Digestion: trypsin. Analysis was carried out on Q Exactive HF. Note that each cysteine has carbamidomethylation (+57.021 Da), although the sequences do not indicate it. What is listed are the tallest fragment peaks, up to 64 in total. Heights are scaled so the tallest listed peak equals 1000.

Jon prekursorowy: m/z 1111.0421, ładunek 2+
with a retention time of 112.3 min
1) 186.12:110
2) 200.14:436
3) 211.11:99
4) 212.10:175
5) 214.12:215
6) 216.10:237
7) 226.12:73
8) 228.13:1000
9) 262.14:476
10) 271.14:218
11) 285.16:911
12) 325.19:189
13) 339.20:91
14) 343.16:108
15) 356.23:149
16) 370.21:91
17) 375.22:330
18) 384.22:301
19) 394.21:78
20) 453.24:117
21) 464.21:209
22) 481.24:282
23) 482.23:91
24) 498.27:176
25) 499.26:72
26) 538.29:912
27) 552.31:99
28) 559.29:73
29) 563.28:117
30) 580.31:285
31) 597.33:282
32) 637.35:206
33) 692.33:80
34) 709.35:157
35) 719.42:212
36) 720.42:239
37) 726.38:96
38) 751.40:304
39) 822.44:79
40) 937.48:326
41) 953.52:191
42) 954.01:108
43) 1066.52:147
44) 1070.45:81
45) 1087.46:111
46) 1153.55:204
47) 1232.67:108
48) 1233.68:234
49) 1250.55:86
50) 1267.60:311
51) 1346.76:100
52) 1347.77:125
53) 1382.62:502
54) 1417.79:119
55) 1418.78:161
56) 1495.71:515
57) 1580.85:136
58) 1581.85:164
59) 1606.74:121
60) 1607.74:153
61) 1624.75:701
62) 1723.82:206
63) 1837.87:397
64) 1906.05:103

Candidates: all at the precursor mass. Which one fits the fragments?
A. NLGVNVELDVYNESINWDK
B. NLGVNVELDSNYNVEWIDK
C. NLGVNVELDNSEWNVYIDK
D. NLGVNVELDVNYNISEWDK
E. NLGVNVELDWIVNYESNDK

Candidate C: NLGVNVELDNSEWNVYIDK.

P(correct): 0.99
Explained peaks:
- 186.12: int VN-CO
- 200.14: a2
- 211.11: b2-NH3
- 214.12: int VN
- 228.13: b2
- 262.14: y2
- 271.14: int GVN
- 285.16: b3
- 343.16: int NVE
- 356.23: a4
- 370.21: int GVNV
- 375.22: y3
- 384.22: b4
- 481.24: b5-NH3
- 498.27: b5
- 538.29: y4
- 580.31: b6-NH3
- 597.33: b6
- 637.35: y5
- 709.35: b7-NH3
- 726.38: b7
- 751.40: y6
- 822.44: b8-NH3
- 937.48: y7
- 1066.52: y8
- 1153.55: y9
- 1267.60: y10
- 1382.62: y11
- 1495.71: y12
- 1606.74: y13-H2O
- 1607.74: y13-H2O+i
- 1624.75: y13
- 1723.82: y14
- 1837.87: y15